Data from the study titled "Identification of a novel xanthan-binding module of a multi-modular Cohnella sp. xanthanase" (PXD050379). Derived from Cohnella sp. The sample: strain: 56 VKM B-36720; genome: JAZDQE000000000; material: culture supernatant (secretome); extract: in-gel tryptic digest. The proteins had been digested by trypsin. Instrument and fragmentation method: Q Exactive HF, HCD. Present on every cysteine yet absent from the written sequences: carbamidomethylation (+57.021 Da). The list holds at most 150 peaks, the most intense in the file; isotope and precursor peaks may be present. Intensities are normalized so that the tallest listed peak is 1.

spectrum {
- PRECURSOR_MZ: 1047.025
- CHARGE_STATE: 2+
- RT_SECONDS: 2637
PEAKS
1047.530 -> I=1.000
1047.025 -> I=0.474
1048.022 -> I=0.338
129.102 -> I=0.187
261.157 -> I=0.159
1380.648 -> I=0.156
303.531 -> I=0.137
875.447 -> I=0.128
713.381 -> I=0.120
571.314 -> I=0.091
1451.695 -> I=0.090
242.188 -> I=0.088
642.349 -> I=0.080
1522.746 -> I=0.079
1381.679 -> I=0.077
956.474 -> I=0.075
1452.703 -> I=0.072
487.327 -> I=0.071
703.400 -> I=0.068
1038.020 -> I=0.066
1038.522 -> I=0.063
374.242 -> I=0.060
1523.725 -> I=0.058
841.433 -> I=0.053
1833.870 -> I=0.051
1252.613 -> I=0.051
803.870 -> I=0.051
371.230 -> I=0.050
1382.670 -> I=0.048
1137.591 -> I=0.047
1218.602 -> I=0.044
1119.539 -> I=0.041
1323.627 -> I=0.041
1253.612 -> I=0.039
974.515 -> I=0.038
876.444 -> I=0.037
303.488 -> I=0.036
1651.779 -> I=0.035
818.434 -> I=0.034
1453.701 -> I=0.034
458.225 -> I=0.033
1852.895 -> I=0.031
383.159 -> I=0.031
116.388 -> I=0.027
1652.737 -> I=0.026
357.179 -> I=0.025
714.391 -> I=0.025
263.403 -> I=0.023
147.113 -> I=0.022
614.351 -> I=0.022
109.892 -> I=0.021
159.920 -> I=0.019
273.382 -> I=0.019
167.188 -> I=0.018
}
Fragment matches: 147.113 is y(1) +K, 261.157 is y(2) +N, 374.242 is y(3) +I, 487.327 is y(4) +L, 703.400 is y(6) +TD, 818.434 is y(7) +D, 875.447 is y(8) +G, 974.515 is y(9) +V, 1137.591 is y(10) +Y, 1252.613 is y(11) +D, 1323.627 is y(12) +A, 1380.648 is y(13) +G, 1451.695 is y(14) +A, 1522.746 is y(15) +A, 1651.779 is y(16) +E, 242.188 is b(2) +LK, 371.230 is b(3) +E, 571.314 is b(5) +AE, 642.349 is b(6) +A, 713.381 is b(7) +A, 841.433 is b(9) +GA, 956.474 is b(10) +D, 1119.539 is b(11) +Y, 1218.602 is b(12) +V, 803.870 is b(16)++, 129.102 is y(1)-H2O, 1833.870 is y(18)-H2O, 614.351 is a(6), 1038.020 is precursor-H2O++, 1047.025 is precursor++, 458.225 is internal KEAE, 876.444 is y(8) isotope, 1038.522 is precursor-H2O++ isotope, 1047.530 is precursor++ isotope, 1253.612 is y(11) isotope, 1452.703 is y(14) isotope, 1453.701 is y(14) 2nd isotope
Peptide: LKEAEAAGADYVGDTDLINK (0.99)
PTMs: none
Monoisotopic mass: 2092.0324 Da
Backbone bonds with an ion: 17 of 19
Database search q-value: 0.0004
From protein: Large ribosomal subunit protein uL1 (rplA, A0ABT6T9A1)
Residues: 84-103
Measured neutral mass: 2092.035 Da